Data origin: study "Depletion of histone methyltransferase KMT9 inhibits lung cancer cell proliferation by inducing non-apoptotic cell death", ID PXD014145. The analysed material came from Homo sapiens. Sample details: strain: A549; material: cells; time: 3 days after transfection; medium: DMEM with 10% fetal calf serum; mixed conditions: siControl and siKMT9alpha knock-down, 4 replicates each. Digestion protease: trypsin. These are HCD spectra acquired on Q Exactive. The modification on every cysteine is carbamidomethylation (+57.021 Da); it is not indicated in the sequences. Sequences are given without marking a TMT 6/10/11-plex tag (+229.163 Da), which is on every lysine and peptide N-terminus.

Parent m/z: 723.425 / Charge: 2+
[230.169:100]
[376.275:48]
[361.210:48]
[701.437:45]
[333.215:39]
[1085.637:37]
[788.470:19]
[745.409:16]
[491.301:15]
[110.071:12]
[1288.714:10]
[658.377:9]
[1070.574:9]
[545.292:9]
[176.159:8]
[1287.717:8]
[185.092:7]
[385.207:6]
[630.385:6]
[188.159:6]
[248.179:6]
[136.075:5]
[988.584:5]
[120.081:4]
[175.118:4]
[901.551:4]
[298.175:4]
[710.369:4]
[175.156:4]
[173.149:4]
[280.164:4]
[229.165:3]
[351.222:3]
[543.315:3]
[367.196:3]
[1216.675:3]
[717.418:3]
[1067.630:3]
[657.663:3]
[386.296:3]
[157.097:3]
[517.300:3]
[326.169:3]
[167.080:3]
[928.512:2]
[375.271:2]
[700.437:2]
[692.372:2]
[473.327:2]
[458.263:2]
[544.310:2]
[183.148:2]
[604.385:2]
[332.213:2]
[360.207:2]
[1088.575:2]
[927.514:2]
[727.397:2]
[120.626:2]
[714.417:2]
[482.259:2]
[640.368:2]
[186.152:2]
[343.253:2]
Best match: MPSLSPIDK - 99%
Monoisotopic mass: 1444.8365 Da | Bonds covered: 8 of 8 | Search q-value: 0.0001 | Source protein: Unconventional myosin-Ib (MYO1B, O43795) | Organism: Homo sapiens | Residues the ladder does not order: none
Labelled peaks:
[230.169:100] "intact tag"
[376.275:48] "y1"
[361.210:48] "b1"
[701.437:45] "y4"
[333.215:39] "a1"
[1085.637:37] "y8"
[788.470:19] "y5"
[745.409:16] "b5"
[491.301:15] "y2"
[110.071:12] "unassigned"
[1288.714:10] "unassigned"
[658.377:9] "b4"
[1070.574:9] "b8"
[545.292:9] "b3"
[176.159:8] "unassigned"
[1287.717:8] "unassigned"
[185.092:7] "int. PS"
[385.207:6] "int. PSLS"
[630.385:6] "a4"
[188.159:6] "unassigned"
[248.179:6] "unassigned"
[136.075:5] "unassigned"
[988.584:5] "y7"
[120.081:4] "unassigned"
[175.118:4] "unassigned"
[901.551:4] "y6"
[298.175:4] "int. PSL"
[710.369:4] "unassigned"
[175.156:4] "unassigned"
[173.149:4] "unassigned"
[280.164:4] "int. PSL-H2O"
[229.165:3] "unassigned"
[351.222:3] "y4(2+)"
[543.315:3] "unassigned"
[367.196:3] "unassigned"
[1216.675:3] "unassigned"
[717.418:3] "a5"
[1067.630:3] "y8-H2O"
[657.663:3] "unassigned"
[386.296:3] "unassigned"
[157.097:3] "int. PS-CO"
[517.300:3] "a3"
[326.169:3] "int. PID"
[167.080:3] "int. PS-H2O"
[928.512:2] "unassigned"
[375.271:2] "unassigned"
[700.437:2] "unassigned"
[692.372:2] "unassigned"
[473.327:2] "unassigned"
[458.263:2] "b2"
[544.310:2] "unassigned"
[183.148:2] "unassigned"
[604.385:2] "y3"
[332.213:2] "unassigned"
[360.207:2] "unassigned"
[1088.575:2] "unassigned"
[927.514:2] "unassigned"
[727.397:2] "b5-H2O"
[120.626:2] "unassigned"
[714.417:2] "p-H2O(2+)"
[482.259:2] "int. PSLSP"
[640.368:2] "b4-H2O"
[186.152:2] "unassigned"
[343.253:2] "unassigned"